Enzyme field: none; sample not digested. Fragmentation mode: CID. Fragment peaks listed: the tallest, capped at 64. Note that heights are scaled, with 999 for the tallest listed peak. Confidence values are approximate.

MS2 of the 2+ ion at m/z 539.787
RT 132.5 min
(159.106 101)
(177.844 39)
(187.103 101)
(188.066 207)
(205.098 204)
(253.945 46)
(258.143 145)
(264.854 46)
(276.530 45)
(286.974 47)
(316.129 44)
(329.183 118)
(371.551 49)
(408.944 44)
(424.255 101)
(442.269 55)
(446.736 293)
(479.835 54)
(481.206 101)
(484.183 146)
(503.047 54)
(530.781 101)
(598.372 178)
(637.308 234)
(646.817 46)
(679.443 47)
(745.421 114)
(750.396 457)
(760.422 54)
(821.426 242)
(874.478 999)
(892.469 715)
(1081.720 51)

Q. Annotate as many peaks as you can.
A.
205.098	y1
481.206	y3
637.308	y4
750.396	y5
821.426	y6
892.469	y7
446.736	y7++
258.143	b3
329.183	b4
442.269	b5
598.372	b6
745.421	b7
874.478	b8
316.129	y2-H2O
424.255	b5-H2O
530.781	parent-H2O++

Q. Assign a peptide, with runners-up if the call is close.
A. SVAALRFEW
Match probability: 0.99